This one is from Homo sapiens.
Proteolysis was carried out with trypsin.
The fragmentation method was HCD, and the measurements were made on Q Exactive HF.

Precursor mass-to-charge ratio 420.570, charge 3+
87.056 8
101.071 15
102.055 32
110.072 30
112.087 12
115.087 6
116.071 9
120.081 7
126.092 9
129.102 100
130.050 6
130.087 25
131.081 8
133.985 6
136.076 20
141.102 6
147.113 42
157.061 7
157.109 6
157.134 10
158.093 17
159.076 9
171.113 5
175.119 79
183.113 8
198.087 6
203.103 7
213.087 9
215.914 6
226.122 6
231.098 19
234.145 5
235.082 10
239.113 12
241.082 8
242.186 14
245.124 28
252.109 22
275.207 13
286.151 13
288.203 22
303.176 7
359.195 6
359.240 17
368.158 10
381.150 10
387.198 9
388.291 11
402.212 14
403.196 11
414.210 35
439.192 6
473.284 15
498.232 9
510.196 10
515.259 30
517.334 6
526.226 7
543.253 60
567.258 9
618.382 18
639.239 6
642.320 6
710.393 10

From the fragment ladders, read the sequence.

A neutral mass of 1258.688 Da follows from the precursor at m/z 420.570 with charge 3+.

y ladder, read from the C-terminal end, beginning with water plus a proton (19.018):
y1 147.113: +128.095 = K
y2 275.207: +128.094 = K
y3 388.291: +113.084 = L/I
y4 517.334: +129.043 = E
y5 618.382: +101.048 = T
From the last y ion up to MH+: 641.31 = an unassigned stretch

b fragments, read from the N-terminus, starting with one proton (1.007):
b2 286.151: +285.144 = perhaps E + R, or V + W (order unknown)
b3 414.210: +128.059 = Q
b4 543.253: +129.043 = E
b5 642.320: +99.067 = V

The steps fix <285.144>QEVTELKK, where a mass stands for residues that they leave open. L stands for leucine or isoleucine, which have the same mass.

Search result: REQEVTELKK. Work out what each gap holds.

RE weighs 285.144, for the gap of 285.144.
Whole peptide: calculated 1258.688 Da, measured 1258.688.

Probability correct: 0.99
Peak labels:
| m/z | ion |
|---|---|
| 147.113 | y1 |
| 275.207 | y2 |
| 388.291 | y3 |
| 517.334 | y4 |
| 618.382 | y5 |
| 286.151 | b2 |
| 414.210 | b3 |
| 543.253 | b4 |
| 642.320 | b5 |
| 129.102 | y1-H2O |
| 130.087 | y1-NH3 |
| 526.226 | b4-NH3 |
| 515.259 | a4 |
| 101.071 | Q immonium |
| 102.055 | E immonium |
| 112.087 | R-NH3 immonium |
Likely co-fragmented peptide: NHEEEM[Oxidation]NALR, charge 3, m/z 420.19; its peaks: y1 175.119, b2 252.109, y2 288.203, y3 359.240, b3 381.150, y4 473.284, b4 510.196, b5 639.239